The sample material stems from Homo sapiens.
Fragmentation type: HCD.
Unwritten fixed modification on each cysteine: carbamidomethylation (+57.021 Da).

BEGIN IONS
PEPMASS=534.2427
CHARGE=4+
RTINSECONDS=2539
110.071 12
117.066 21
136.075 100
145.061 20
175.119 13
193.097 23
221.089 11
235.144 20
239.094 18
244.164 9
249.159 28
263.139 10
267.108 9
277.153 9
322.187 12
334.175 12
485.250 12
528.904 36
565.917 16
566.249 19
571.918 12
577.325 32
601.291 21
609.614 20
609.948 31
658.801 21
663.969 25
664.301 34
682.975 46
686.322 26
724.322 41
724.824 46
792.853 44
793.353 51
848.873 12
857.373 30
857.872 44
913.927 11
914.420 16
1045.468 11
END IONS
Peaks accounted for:
* 175.12 = y1 +R
* 322.19 = y2 +F
* 485.25 = y3 +Y
* 686.32 = y5 +SN
* 1045.47 = y8 +PFD
* 601.29 = y9²⁺ +R
* 658.80 = y10²⁺ +D
* 724.32 = y11²⁺ +M
* 792.85 = y12²⁺ +H
* 528.90 = y12³⁺
* 857.37 = y13²⁺ +E
* 571.92 = y13³⁺
* 609.61 = y14³⁺ +L
* 663.97 = y15³⁺ +Y
* 682.98 = y16³⁺ +G
* 145.06 = b2 +SG
* 724.82 = b12²⁺
* 117.07 = a2
* 249.16 = internal-YL-CO
* 267.11 = internal-EH
* 277.15 = internal-YL
* 334.18 = internal-GYL
* 110.07 = imm. H
* 136.08 = imm. Y
* 609.95 = y14³⁺ 13C
* 664.30 = y15³⁺ 13C
* 793.35 = y12²⁺ 13C
* 857.87 = y13²⁺ 13C
Peptide candidates:
1. SGYLEHMDRPFDSNYFR (near certain)
Elemental formula: C95H132N26O29S; Theoretical neutral mass: 2132.9374 Da; Bonds covered: 13 of 16; Protein: Inactive peptidyl-prolyl cis-trans isomerase FKBP6 (FKBP6, O75344); Species: Homo sapiens; Precursor neutral mass: 2132.942 Da; Residues whose order the peaks leave open: P10-D12, S13-N14